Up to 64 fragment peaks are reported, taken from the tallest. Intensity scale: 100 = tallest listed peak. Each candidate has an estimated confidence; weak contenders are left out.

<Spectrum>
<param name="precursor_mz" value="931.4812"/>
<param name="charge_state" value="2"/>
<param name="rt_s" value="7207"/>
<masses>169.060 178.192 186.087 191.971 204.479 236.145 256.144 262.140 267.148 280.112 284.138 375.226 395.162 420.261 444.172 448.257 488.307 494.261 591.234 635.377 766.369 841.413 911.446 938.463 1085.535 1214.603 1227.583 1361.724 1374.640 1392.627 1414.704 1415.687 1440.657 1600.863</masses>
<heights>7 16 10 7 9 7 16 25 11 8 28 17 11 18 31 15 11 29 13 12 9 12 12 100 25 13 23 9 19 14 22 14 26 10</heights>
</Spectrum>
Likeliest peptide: KGYVSLEDYTAFLIDK
How sure: 90%
Elemental formula: C87H132N18O27
Calculated mass: 1860.9509 Da
Precursor mass error: -1.7 ppm
Explained intensity: 33%
Cleavages seen: 7 of 15
Protein: Spectrin alpha chain, erythrocytic 1 (SPTA1, P02549)
Protein's organism: Homo sapiens
Measured neutral mass: 1860.948 Da
Matched peaks:
m/z 262.140: y2
m/z 375.226: y3
m/z 420.261: a4
m/z 448.257: b4
m/z 488.307: y4
m/z 635.377: y5
m/z 1085.535: y9
m/z 1214.603: y10
m/z 1227.583: b11
m/z 1374.640: b12
m/z 1414.704: y12

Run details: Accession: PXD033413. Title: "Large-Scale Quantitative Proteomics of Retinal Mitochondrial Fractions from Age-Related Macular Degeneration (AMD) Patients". organism=Homo sapiens. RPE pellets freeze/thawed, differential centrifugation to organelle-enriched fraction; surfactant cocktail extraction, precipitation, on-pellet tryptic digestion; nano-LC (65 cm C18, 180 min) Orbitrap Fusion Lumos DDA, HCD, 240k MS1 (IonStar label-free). Recorded for this sample: material: retinal pigment epithelium, organelle-enriched fraction; clinical group: early AMD (Minnesota Grading System stage 2). The proteins had been digested by trypsin. The spectra were recorded on Orbitrap Fusion Lumos.